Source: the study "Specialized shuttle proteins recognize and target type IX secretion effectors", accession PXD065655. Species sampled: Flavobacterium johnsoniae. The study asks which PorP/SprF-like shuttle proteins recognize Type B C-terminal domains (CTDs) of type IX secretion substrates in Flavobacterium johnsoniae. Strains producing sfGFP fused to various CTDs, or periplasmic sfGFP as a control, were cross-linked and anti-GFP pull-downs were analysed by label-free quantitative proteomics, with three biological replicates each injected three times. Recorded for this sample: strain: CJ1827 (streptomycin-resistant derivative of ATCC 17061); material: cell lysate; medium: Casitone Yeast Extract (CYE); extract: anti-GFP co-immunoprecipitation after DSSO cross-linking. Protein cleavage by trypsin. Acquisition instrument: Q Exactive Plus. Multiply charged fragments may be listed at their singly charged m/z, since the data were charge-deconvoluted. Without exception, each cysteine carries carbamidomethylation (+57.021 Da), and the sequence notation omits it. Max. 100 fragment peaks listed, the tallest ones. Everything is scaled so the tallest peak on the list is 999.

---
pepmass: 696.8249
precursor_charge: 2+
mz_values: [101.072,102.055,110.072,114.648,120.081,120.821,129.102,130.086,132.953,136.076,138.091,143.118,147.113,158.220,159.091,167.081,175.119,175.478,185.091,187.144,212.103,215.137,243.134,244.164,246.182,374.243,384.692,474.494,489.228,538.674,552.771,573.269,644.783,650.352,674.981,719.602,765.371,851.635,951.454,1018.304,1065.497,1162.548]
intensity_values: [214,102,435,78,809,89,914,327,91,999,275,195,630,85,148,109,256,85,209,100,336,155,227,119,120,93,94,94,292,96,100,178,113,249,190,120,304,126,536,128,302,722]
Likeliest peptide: ETPNWDFEQVK (99%)
Precursor mass error: -0.4 ppm
Marked peaks: immonium Q at 101.072, a1 at 102.055, immonium F at 120.081, y1-H2O at 129.102, y1-NH3 at 130.086, y1 at 147.113, immonium W at 159.091, int. PN at 212.103, y2 at 246.182, y3 at 374.243, y9-NH3++ at 573.269, y5 at 650.352, y6 at 765.371, y7 at 951.454, y8 at 1065.497, y9 at 1162.548